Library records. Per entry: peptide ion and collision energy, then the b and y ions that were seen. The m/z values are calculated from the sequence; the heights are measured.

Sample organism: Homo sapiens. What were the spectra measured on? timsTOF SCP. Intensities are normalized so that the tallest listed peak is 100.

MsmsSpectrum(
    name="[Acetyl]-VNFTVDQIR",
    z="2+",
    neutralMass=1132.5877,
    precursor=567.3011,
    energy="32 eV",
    data=[(403.1976, 86, "b3"), (416.2616, 68, "y3"), (630.3569, 52, "y5"), (731.4046, 100, "y6"), (878.4730, 71, "y7"), (992.5160, 51, "y8")]
)

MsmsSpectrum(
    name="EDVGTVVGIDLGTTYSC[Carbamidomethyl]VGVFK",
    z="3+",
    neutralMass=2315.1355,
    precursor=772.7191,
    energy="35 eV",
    data=[(245.0768, 49, "b2"), (294.1812, 58, "y2"), (344.1452, 46, "b3"), (355.1887, 57, "y6++"), (450.2711, 57, "y4"), (502.2144, 76, "b5"), (530.7603, 56, "y9++"), (549.3395, 57, "y5"), (581.2841, 16, "y10++"), (601.2828, 66, "b6"), (700.3512, 66, "b7"), (709.3702, 68, "y6"), (757.3727, 5, "b8"), (780.3923, 84, "y14++"), (796.4022, 100, "y7"), (808.9031, 25, "y15++"), (870.4567, 16, "b9"), (907.9715, 11, "y17++"), (959.4655, 58, "y8"), (985.4836, 40, "b10"), (1060.5132, 20, "y9"), (1098.5677, 31, "b11"), (1155.5892, 21, "b12"), (1218.5824, 60, "y11")]
)

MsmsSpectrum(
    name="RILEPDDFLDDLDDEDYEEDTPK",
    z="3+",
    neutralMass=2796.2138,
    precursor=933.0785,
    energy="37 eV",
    data=[(244.1656, 70, "y2"), (345.2133, 47, "y3"), (383.2765, 46, "b3"), (420.2165, 79, "b7++"), (460.2402, 59, "y4"), (493.7507, 74, "b8++"), (512.3191, 86, "b4"), (550.2928, 100, "b9++"), (589.2828, 24, "y5"), (718.3254, 88, "y6"), (724.3988, 16, "b6"), (734.8018, 91, "y12++"), (839.4258, 64, "b7"), (881.3887, 61, "y7"), (986.4942, 40, "b8"), (996.4156, 23, "y8"), (1099.5782, 64, "b9"), (1125.4583, 48, "y9"), (1240.4852, 37, "y10"), (1329.6321, 34, "b11"), (1355.5121, 30, "y11"), (1583.6232, 26, "y13")]
)

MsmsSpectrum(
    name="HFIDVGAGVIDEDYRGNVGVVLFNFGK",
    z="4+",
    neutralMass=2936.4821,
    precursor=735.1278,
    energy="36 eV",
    data=[(285.1346, 22, "b2"), (335.1714, 100, "b6++"), (351.2027, 34, "y3"), (363.2027, 91, "y6++"), (370.6899, 83, "b7++"), (398.2187, 69, "b3"), (399.2007, 83, "b8++"), (448.7349, 69, "b9++"), (465.2456, 34, "y4"), (513.2456, 50, "b4"), (562.7904, 11, "b11++"), (612.3140, 74, "y5"), (669.3355, 81, "b6"), (703.8988, 53, "y13++"), (725.3981, 60, "y6"), (740.3726, 16, "b7"), (785.4304, 61, "y14++"), (797.3940, 87, "b8"), (824.4665, 84, "y7"), (842.9439, 89, "y15++"), (896.4625, 76, "b9"), (907.4652, 64, "y16++"), (923.5349, 41, "y8"), (929.9396, 30, "b17++"), (964.9787, 95, "y17++"), (980.5564, 35, "y9"), (1007.9845, 51, "b19++"), (1009.5466, 24, "b10"), (1021.5208, 36, "y18++"), (1057.5187, 47, "b20++"), (1079.6248, 44, "y10")]
)

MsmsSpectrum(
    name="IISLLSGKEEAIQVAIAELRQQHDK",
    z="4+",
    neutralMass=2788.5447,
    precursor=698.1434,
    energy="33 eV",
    data=[(314.2074, 45, "b3"), (427.2915, 43, "b4"), (527.2573, 55, "y4"), (619.3360, 100, "y10++"), (627.4076, 18, "b6"), (654.8546, 51, "y11++"), (704.3888, 32, "y12++"), (768.4181, 72, "y13++"), (824.9601, 42, "y14++"), (924.9999, 67, "y16++")]
)

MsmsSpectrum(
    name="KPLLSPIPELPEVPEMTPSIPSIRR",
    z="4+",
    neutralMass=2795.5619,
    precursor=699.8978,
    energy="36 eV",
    data=[(339.2391, 23, "b3"), (444.3041, 37, "y3"), (452.3231, 38, "b4"), (488.2973, 67, "b9++"), (544.8394, 47, "b10++"), (579.3266, 25, "y10++"), (593.3657, 100, "b11++"), (692.3743, 58, "y12++"), (741.9085, 58, "y13++"), (749.4920, 29, "b7"), (806.4298, 42, "y14++"), (854.9562, 30, "y15++"), (975.5873, 21, "b9"), (1088.6714, 20, "b10")]
)